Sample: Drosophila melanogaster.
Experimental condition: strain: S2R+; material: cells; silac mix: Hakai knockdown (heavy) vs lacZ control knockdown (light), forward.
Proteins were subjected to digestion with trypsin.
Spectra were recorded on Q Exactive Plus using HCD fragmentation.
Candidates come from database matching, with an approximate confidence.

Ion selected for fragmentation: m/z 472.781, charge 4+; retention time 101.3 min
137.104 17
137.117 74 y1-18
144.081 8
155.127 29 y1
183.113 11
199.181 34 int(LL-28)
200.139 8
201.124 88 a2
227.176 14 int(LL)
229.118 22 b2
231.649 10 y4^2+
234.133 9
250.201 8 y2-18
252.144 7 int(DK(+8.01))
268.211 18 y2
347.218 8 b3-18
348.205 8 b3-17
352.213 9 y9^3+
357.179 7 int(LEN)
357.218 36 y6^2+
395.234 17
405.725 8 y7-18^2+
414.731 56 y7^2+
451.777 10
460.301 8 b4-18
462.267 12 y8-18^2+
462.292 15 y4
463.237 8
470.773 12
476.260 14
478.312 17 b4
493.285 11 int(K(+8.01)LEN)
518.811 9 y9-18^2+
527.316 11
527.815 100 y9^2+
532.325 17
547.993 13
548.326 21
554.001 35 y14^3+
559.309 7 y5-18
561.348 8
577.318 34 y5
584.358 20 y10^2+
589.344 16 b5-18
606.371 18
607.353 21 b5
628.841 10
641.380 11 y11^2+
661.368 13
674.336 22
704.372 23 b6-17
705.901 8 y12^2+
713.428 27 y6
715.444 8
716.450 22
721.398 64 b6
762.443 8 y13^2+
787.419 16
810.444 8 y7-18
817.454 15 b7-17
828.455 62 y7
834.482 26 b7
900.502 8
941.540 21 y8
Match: DLK(+8.01)LENLLLDK(+8.01)DGHIK(+8.01) (prob. 99%)
Mods: a heavy SILAC label on K3, a heavy SILAC label on K11 and a heavy SILAC label on K16; Molecular formula: C65[13C]18H142N16[15N]6O26; Theoretical neutral mass: 1887.0892 Da; Intensity explained: 77%; Bonds covered: 13 of 15; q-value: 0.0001; Neutral mass: 1887.095 Da